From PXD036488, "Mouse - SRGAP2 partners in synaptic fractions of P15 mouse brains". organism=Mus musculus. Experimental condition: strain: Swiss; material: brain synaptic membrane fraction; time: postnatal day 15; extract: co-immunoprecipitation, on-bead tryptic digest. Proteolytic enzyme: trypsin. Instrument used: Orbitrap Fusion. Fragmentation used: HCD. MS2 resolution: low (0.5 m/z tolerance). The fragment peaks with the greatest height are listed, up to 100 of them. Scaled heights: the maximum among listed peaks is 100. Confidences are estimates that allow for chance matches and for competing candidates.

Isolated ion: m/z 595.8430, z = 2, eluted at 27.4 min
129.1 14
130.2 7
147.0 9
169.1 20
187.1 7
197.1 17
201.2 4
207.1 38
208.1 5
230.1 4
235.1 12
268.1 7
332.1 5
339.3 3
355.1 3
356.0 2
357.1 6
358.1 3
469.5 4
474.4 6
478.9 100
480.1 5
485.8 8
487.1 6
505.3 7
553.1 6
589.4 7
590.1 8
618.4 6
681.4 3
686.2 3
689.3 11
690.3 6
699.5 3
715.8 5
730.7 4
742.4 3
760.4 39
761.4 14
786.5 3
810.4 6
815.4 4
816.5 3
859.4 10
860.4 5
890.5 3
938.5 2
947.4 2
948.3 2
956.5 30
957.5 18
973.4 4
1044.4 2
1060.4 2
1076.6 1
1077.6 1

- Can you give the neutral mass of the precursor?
  1189.671 Da = 2 × (m/z − 1.00728).

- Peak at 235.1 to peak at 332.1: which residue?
  The gap is 97.0, which matches proline (P), residue mass 97.1.

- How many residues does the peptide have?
  11 residues long.

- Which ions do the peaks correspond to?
  147.0 = y1 +K, 505.3 = y4 +TKE, 618.4 = y5 +L, 689.3 = y6 +A, 760.4 = y7 +A, 859.4 = y8 +V, 956.5 = y9 +P, 478.9 = y9(2+), 235.1 = b2 +SF, 332.1 = b3 +P, 686.2 = b7, 1044.4 = b10 +TKE, 129.1 = y1-18, 742.4 = y7-18, 938.5 = y9-18, 207.1 = a2, 690.3 = y6 13C, 761.4 = y7 13C, 860.4 = y8 13C, 957.5 = y9 13C

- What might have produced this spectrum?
  SFPVAALTKEK [99%]

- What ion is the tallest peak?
  Assignment for m/z 478.9: y9(2+), i.e. the last 9 residues (PVAALTKEK), charge 2+.

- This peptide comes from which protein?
  Myotubularin-related protein 5 (Sbf1, Q6ZPE2), residues 955 to 965.

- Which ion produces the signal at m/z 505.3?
  m/z 505.3: y4, the last 4 residues (TKEK), charge 1+.